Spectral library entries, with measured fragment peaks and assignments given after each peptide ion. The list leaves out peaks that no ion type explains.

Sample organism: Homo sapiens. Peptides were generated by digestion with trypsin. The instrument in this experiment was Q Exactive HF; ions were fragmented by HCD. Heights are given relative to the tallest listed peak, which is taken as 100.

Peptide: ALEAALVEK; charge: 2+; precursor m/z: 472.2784
(129.10 100.00) = y_1-18
(130.09 33.20) = y_1-17
(147.11 52.05) = y_1
(157.13 68.46) = a_2
(185.13 25.05) = b_2
(256.17 20.09) = int(AAL)
(258.15 30.13) = y_2-18
(272.13 15.16) = int(EAA)
(276.16 17.42) = y_2
(284.20 5.70) = int(ALV)
(375.23 20.75) = y_3
(385.21 13.61) = b_4
(488.31 5.85) = y_4
(630.38 16.58) = y_6
(650.40 32.67) = b_7-18
(741.42 6.39) = y_7-18
(759.43 19.49) = y_7
How sure: 99%

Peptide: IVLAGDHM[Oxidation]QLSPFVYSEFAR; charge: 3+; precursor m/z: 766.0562
(120.08 28.76) = Imm-F
(136.08 17.50) = Imm-Y
(157.10 3.91) = int(SP-28)
(157.13 4.94) = int(LA-28)
(158.09 6.13) = y_1-17
(173.13 4.00) = int(LS-28)
(175.12 27.83) = y_1
(185.09 4.45) = int(SP)
(185.13 6.54) = int(LA)
(185.17 100.00) = a_2
(201.12 4.00) = int(LS)
(213.16 67.29) = b_2
(217.13 40.80) = int(PF-28)
(229.13 4.84) = y_2-17
(242.15 7.16) = int(QL)
(245.13 35.38) = int(PF)
(246.16 5.36) = y_2
(284.20 8.87) = int(VLA)
(310.11 7.03) = int(GDH)
(326.24 11.29) = b_3
(332.16 7.30) = int(SPF)
(344.20 13.11) = int(PFV)
(364.15 3.86) = int(SEF)
(376.20 6.63) = y_3-17
(381.15 6.78) = int(AGDH)
(393.23 20.26) = y_3
(397.28 3.90) = b_4
(454.30 6.54) = b_5
(522.27 8.47) = y_4
(528.19 3.93) = int(DHM[Oxidation]Q)
(549.27 5.95) = y_9-18(2+)
(609.30 34.72) = y_5
(755.34 4.71) = y_6-17
(772.36 68.95) = y_6
(789.43 3.95) = b_8-64
(853.42 4.94) = b_8
(871.43 42.36) = y_7
(917.49 5.46) = b_9-64
(981.48 8.80) = b_9
(1018.50 20.78) = y_8
(1094.57 3.86) = b_10
(1115.55 63.92) = y_9
(1163.59 7.41) = b_11-18
(1181.60 4.17) = b_11
(1202.59 28.37) = y_10
(1315.67 10.05) = y_11
(1426.71 4.03) = y_12-17
(1443.73 7.00) = y_12
(1526.76 6.60) = y_13-64
How sure: 99%

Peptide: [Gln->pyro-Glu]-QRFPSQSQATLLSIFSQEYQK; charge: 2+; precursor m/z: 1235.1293
(120.08 63.32) = Imm-F
(129.10 60.88) = y_1-18
(130.09 26.64) = y_1-17
(136.08 100.00) = Imm-Y
(147.11 43.39) = y_1
(173.13 15.98) = int(LS-28)
(201.12 21.25) = int(LS)
(216.10 47.97) = int(SQ)
(240.10 14.31) = int(QE-18)
(257.16 51.56) = y_2-18
(258.11 16.10) = int(QE)
(258.14 89.22) = y_2-17
(268.14 49.15) = b_2
(275.17 38.24) = y_2
(292.13 52.88) = int(YQ)
(313.15 17.27) = int(PSQ)
(345.14 37.02) = int(SQE)
(415.21 34.27) = b_3
(421.17 14.06) = int(QEY)
(438.24 88.41) = y_3
(492.21 29.03) = int(FSQE)
(548.76 27.83) = b_10-18(2+)
(549.27 40.24) = y_4-18
(567.28 48.75) = y_4
(599.29 15.86) = b_5
(605.30 42.92) = b_11-18(2+)
(678.31 22.31) = y_5-17
(695.34 21.63) = y_5
(705.36 19.14) = b_13-18(2+)
(727.35 40.37) = b_6
(782.37 63.66) = y_6
(814.39 16.59) = b_7
(914.44 16.57) = a_8
(929.43 55.39) = y_7
(942.44 36.85) = b_8
(985.48 24.71) = a_9
(1013.49 31.34) = b_9
(1042.51 24.32) = y_8
(1086.54 21.41) = a_10
(1096.51 28.00) = b_10-18
(1097.50 14.82) = b_10-17
(1114.53 46.98) = b_10
(1129.55 50.14) = y_9
(1199.61 46.54) = a_11
(1226.62 22.20) = precursor-17(2+)
(1227.61 90.64) = b_11
(1242.63 23.47) = y_10
(1312.70 59.53) = a_12
(1340.69 79.80) = b_12
(1409.73 35.97) = b_13-18
(1410.71 29.25) = b_13-17
(1427.73 56.68) = b_13
(1512.82 73.42) = a_14
(1540.82 56.61) = b_14
(1687.87 45.97) = b_15
(1746.91 16.89) = a_16
(1774.89 21.22) = b_16
(1874.97 22.32) = a_17
(1902.98 22.03) = b_17
(2032.04 44.00) = b_18
How sure: 99%

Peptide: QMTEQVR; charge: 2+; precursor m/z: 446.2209
(158.09 20.47) = y_1-17
(175.12 100.00) = y_1
(242.10 11.00) = b_2-18
(243.08 9.06) = b_2-17
(257.16 5.90) = y_2-17
(274.19 18.42) = y_2
(344.13 4.21) = b_3-17
(359.16 4.19) = int(TEQ)
(385.22 16.50) = y_3-17
(402.25 44.53) = y_3
(437.22 26.64) = precursor-18(2+)
(472.19 4.08) = b_4-18
(513.28 14.95) = y_4-18
(531.29 39.14) = y_4
(600.24 5.53) = b_5-18
(632.34 92.58) = y_5
(763.38 15.67) = y_6
How sure: 99%

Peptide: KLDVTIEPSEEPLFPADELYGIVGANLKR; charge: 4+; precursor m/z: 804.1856
(120.08 36.84) = Imm-F
(129.10 18.65) = int(VG-28)
(136.08 25.56) = Imm-Y
(141.10 11.14) = int(PA-28)
(157.10 9.51) = int(VG)
(167.08 18.52) = int(PS-18)
(169.10 13.12) = int(PA)
(175.12 38.45) = y_1
(183.15 81.84) = int(PL-28)
(185.09 15.25) = int(PS)
(187.14 12.38) = int(TI-28)
(199.07 8.59) = int(SE-18)
(209.09 9.49) = int(EP-18)
(211.14 96.68) = int(PL)
(215.14 11.05) = int(TI)
(217.08 16.99) = int(SE)
(217.13 6.46) = int(FP-28)
(227.10 8.33) = int(EP)
(241.08 12.14) = int(EE-18)
(243.13 8.17) = int(IE)
(245.08 11.52) = int(DE)
(245.13 7.53) = int(FP)
(259.09 15.99) = int(EE)
(284.12 58.98) = int(PAD)
(296.12 30.35) = int(EPS-18)
(298.14 10.21) = int(DVT-18)
(303.21 7.63) = y_2
(314.13 19.93) = int(EPS)
(316.11 5.94) = int(ADE)
(316.15 5.95) = int(DVT)
(328.11 7.58) = int(SEE-18)
(329.70 6.85) = y_6(2+)
(339.20 9.03) = b_3-18
(344.18 7.68) = int(TIE)
(346.12 16.04) = int(SEE)
(357.21 11.99) = b_3
(358.16 14.17) = int(DEL)
(358.21 27.66) = int(PLF)
(379.24 11.28) = y_7(2+)
(413.17 55.22) = int(PADE)
(416.30 6.61) = y_3
(428.29 8.75) = a_4
(431.19 10.52) = int(FPAD)
(443.18 43.07) = int(EPSE)
(456.28 17.33) = b_4
(526.25 31.96) = int(PADEL)
(530.34 14.11) = y_4
(539.31 15.64) = b_5-18
(557.33 13.99) = b_5
(601.38 13.85) = y_5
(652.41 10.45) = b_6-18
(658.40 100.00) = y_6
(670.42 28.00) = b_6
(689.31 11.91) = int(PADELY)
(724.40 7.04) = y_13(2+)
(757.47 90.09) = y_7
(781.45 14.22) = b_7-18
(799.46 64.11) = b_7
(808.44 70.07) = y_15(2+)
(870.56 18.08) = y_8
(881.98 29.52) = y_16(2+)
(927.57 99.95) = y_9
(965.53 9.95) = b_9-18
(983.54 7.78) = b_9
(987.05 15.95) = y_18(2+)
(1090.64 76.12) = y_10
(1112.58 15.14) = b_10
(1203.72 20.91) = y_11
(1241.63 20.50) = b_11
(1332.76 13.24) = y_12
(1447.79 9.50) = y_13
(1518.83 7.18) = y_14
(1615.88 28.10) = y_15
How sure: 99%